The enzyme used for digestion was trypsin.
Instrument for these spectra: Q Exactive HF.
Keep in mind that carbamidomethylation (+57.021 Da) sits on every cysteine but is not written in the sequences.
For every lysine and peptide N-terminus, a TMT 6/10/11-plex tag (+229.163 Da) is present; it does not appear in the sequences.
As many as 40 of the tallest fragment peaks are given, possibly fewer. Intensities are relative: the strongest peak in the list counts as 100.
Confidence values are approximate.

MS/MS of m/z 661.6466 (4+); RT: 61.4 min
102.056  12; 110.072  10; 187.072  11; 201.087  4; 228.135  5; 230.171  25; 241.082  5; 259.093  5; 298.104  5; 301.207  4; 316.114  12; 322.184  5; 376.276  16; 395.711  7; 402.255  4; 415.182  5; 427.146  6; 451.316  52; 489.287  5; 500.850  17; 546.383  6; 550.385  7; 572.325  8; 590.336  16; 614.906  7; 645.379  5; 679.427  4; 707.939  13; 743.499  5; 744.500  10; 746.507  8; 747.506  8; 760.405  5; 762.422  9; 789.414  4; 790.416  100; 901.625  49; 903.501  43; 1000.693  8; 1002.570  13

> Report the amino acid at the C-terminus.
K, that is, lysine.

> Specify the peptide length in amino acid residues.
Residue count: 19.

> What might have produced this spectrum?
1. ATSTAELVVQGEEVVPAKK (0.99)

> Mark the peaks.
{"102.06": "Imm-E", "187.07": "int GE", "201.09": "int AE", "228.14": "int VQ", "230.17": "tag ion", "241.08": "int EE-H2O", "259.09": "int EE", "298.10": "int GEE-H2O", "301.21": "b1", "316.11": "int GEE", "376.28": "y1", "402.26": "b2", "415.18": "int GEEV", "451.32": "y4++", "489.29": "b3", "500.85": "y5++", "550.39": "y6++", "572.33": "b4-H2O", "590.34": "b4", "614.91": "y7++", "679.43": "y8++", "707.94": "y9++", "762.42": "a6", "790.42": "b6", "901.63": "y4", "903.50": "b7", "1000.69": "y5", "1002.57": "b8"}

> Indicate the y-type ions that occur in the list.
y1, y4, y5, y6, y7, y8 and y9.

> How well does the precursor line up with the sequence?
The m/z should be 661.6439 in theory, so the error is +4.1 ppm.

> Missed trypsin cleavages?
Cleavage was missed after K18, for a total of 1.